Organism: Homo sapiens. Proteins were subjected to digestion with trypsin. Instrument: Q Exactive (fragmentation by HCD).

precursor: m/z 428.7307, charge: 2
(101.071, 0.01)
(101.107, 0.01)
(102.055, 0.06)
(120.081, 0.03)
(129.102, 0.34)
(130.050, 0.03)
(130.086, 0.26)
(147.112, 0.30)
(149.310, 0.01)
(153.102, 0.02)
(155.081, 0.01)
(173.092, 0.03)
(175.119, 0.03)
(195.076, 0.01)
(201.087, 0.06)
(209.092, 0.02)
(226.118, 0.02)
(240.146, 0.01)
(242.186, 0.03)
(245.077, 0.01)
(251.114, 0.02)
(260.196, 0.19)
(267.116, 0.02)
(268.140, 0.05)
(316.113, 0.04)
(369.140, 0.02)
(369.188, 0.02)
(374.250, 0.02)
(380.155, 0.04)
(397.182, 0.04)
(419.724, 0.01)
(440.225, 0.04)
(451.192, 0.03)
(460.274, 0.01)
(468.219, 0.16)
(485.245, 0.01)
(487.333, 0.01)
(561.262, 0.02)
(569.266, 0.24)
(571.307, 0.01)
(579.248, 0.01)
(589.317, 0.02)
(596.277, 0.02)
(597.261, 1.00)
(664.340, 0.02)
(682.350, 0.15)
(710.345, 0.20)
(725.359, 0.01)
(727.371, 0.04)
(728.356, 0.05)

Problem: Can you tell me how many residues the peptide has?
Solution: The peptide has 7 residues.

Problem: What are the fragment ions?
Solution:
597.261,b5
129.102,y1-18
147.112,y1
130.086,y1-17
569.266,a5
710.345,b6
260.196,y2
468.219,b4
682.350,a6
201.087,int(EA)
102.055,imm E
268.140,b2
380.155,b3-17
440.225,a4
397.182,b3
173.092,int(EA-28)
242.186,y2-18
451.192,b4-17
589.317,y5
251.114,b2-17
369.188,a3
419.724,p-18^2+
460.274,y4
101.071,imm Q
101.107,imm K
579.248,b5-18
240.146,a2
571.307,y5-18

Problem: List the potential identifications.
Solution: [Gln->pyro-Glu]-QREAELK
Confidence: 0.99
Other contenders: nothing close

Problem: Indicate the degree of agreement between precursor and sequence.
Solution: Taking 428.7298 as the calculated m/z, the error equals +2.1 ppm.

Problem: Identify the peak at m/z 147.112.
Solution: The ion y1 accounts for m/z 147.112: the last residue (K), charge 1+.

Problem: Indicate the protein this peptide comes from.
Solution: Ankyrin repeat domain-containing protein 1 (ANKRD1, Q15327), residues 65 to 71.